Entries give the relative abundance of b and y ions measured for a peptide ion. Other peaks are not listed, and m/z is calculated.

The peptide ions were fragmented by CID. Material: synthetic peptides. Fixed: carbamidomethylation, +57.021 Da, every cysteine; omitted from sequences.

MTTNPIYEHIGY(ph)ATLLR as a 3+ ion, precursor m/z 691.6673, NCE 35
	(233.10, 3) (b2)
	(288.20, 2) (y2)
	(401.29, 2) (y3)
	(437.22, 1) (y7 2+)
	(448.19, 5) (b4)
	(493.76, 2) (y8 2+)
	(502.33, 4) (y4)
	(544.25, 4) (b9 2+)
	(545.24, 4) (b5)
	(562.29, 7) (y9 2+)
	(573.37, 5) (y5)
	(600.79, 5) (b10 2+)
	(626.81, 9) (y10 2+)
	(629.30, 5) (b11 2+)
	(658.32, 6) (b6)
	(708.34, 11) (y11 2+)
	(764.88, 6) (y12 2+)
	(786.33, 3) (b13 2+)
	(813.41, 100) (y13 2+)
	(816.40, 4) (y6)
	(821.39, 2) (b7)
	(836.86, 2) (b14 2+)
	(870.43, 27) (y14 2+)
	(873.42, 9) (y7)
	(893.40, 2) (b15 2+)
	(920.95, 76) (y15 2+)
	(950.43, 2) (b8)
	(971.48, 32) (y16 2+)
	(986.51, 3) (y8)
	(1087.49, 1) (b9)
	(1123.57, 2) (y9)

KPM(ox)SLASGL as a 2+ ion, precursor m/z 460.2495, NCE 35
	(132.10, 6) (y1)
	(189.12, 41) (y2)
	(226.15, 7) (b2)
	(276.16, 50) (y3)
	(287.16, 1) (b5 2+)
	(347.19, 13) (y4)
	(366.19, 2) (b7 2+)
	(373.19, 8) (b3)
	(394.70, 27) (b8 2+)
	(547.31, 6) (y6)
	(573.31, 21) (b5)
	(644.34, 100) (b6)
	(694.34, 7) (y7)
	(731.38, 80) (b7)
	(788.40, 84) (b8)

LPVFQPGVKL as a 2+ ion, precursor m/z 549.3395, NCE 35
	(211.14, 6) (b2)
	(260.20, 11) (y2)
	(310.21, 5) (b3)
	(444.27, 4) (y8 2+)
	(457.28, 3) (b4)
	(483.79, 4) (b9 2+)
	(492.80, 100) (y9 2+)
	(513.34, 27) (y5)
	(585.34, 14) (b5)
	(641.40, 5) (y6)
	(739.41, 1) (b7)
	(788.47, 25) (y7)
	(838.48, 24) (b8)
	(887.53, 21) (y8)
	(966.58, 2) (b9)
	(984.59, 5) (y9)

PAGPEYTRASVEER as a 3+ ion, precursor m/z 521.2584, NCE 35
	(169.10, 4) (b2)
	(175.12, 2) (y1)
	(226.12, 3) (b3)
	(304.16, 16) (y2)
	(452.21, 2) (b5)
	(474.25, 2) (y8 2+)
	(555.78, 10) (y9 2+)
	(565.29, 1) (b11 2+)
	(615.28, 2) (b6)
	(620.30, 2) (y10 2+)
	(629.81, 12) (b12 2+)
	(668.83, 18) (y11 2+)
	(690.34, 2) (y6)
	(694.33, 2) (b13 2+)
	(697.34, 100) (y12 2+)
	(732.86, 63) (y13 2+)

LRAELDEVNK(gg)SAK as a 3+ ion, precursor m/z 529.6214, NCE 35
	(218.15, 5) (y2)
	(270.19, 3) (b2)
	(274.16, 2) (y4 2+)
	(305.18, 23) (y3)
	(331.19, 9) (y5 2+)
	(341.23, 2) (b3)
	(349.70, 8) (b6 2+)
	(380.72, 26) (y6 2+)
	(414.22, 20) (b7 2+)
	(445.24, 9) (y7 2+)
	(463.75, 17) (b8 2+)
	(470.27, 18) (b4)
	(502.75, 8) (y8 2+)
	(520.77, 37) (b9 2+)
	(547.32, 33) (y4)
	(559.30, 6) (y9 2+)
	(583.36, 18) (b5)
	(623.82, 1) (y10 2+)
	(641.84, 21) (b10 2+)
	(659.34, 4) (y11 2+)
	(661.36, 100) (y5)
	(685.36, 6) (b11 2+)
	(698.38, 44) (b6)
	(720.88, 23) (b12 2+)
	(737.39, 12) (y12 2+)
	(760.43, 19) (y6)
	(827.43, 69) (b7)
	(889.47, 4) (y7)
	(926.49, 15) (b8)
	(1004.50, 1) (y8)
	(1040.54, 3) (b9)

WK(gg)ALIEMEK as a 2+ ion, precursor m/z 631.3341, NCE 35
	(276.16, 3) (y2)
	(407.20, 11) (y3)
	(417.23, 1) (y7 2+)
	(428.24, 1) (b6 2+)
	(429.22, 20) (b2)
	(500.26, 8) (b3)
	(536.24, 17) (y4)
	(538.29, 7) (y8 2+)
	(558.28, 2) (b8 2+)
	(613.35, 16) (b4)
	(649.32, 14) (y5)
	(726.43, 8) (b5)
	(762.41, 17) (y6)
	(833.44, 100) (y7)
	(855.47, 6) (b6)
	(986.51, 5) (b7)
	(1075.58, 4) (y8)
	(1115.56, 6) (b8)

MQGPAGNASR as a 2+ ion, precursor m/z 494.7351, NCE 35
	(260.11, 26) (b2)
	(262.15, 3) (y2)
	(317.13, 8) (b3)
	(333.19, 2) (y3)
	(336.67, 3) (y7 2+)
	(365.19, 7) (y8 2+)
	(429.21, 9) (y9 2+)
	(447.23, 2) (y4)
	(485.22, 9) (b5)
	(504.25, 7) (y5)
	(575.29, 1) (y6)
	(672.34, 16) (y7)
	(729.36, 100) (y8)
	(857.42, 3) (y9)

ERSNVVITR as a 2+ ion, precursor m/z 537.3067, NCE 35
	(175.12, 7) (y1)
	(276.17, 4) (y2)
	(286.15, 3) (b2)
	(373.18, 2) (b3)
	(389.25, 8) (y3)
	(450.25, 1) (b8 2+)
	(472.79, 100) (y8 2+)
	(487.23, 3) (b4)
	(488.32, 12) (y4)
	(586.29, 3) (b5)
	(587.39, 5) (y5)
	(685.36, 9) (b6)
	(701.43, 4) (y6)
	(788.46, 14) (y7)
	(798.45, 9) (b7)
	(899.49, 10) (b8)

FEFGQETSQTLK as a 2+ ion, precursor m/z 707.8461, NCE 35
	(260.20, 3) (y2)
	(277.12, 28) (b2)
	(361.24, 10) (y3)
	(424.19, 9) (b3)
	(467.75, 4) (y8 2+)
	(481.21, 4) (b4)
	(489.30, 6) (y4)
	(569.79, 100) (y10 2+)
	(576.34, 22) (y5)
	(609.27, 10) (b5)
	(677.38, 37) (y6)
	(738.31, 9) (b6)
	(806.43, 43) (y7)
	(839.36, 6) (b7)
	(926.39, 2) (b8)
	(934.48, 15) (y8)
	(991.51, 47) (y9)
	(1054.45, 6) (b9)
	(1138.57, 61) (y10)
	(1155.50, 3) (b10)
	(1268.58, 7) (b11)

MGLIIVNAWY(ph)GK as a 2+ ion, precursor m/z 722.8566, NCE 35
	(302.15, 28) (b3)
	(415.24, 22) (b4)
	(447.16, 33) (y3)
	(515.74, 2) (y8 2+)
	(528.32, 24) (b5)
	(572.28, 4) (y9 2+)
	(627.39, 29) (b6)
	(628.83, 11) (y10 2+)
	(633.24, 32) (y4)
	(657.34, 4) (y11 2+)
	(704.28, 28) (y5)
	(741.43, 3) (b7)
	(812.47, 10) (b8)
	(818.32, 69) (y6)
	(917.39, 86) (y7)
	(998.55, 16) (b9)
	(1030.48, 100) (y8)
	(1143.56, 25) (y9)
	(1241.58, 11) (b10)
	(1298.60, 3) (b11)
	(1313.67, 2) (y11)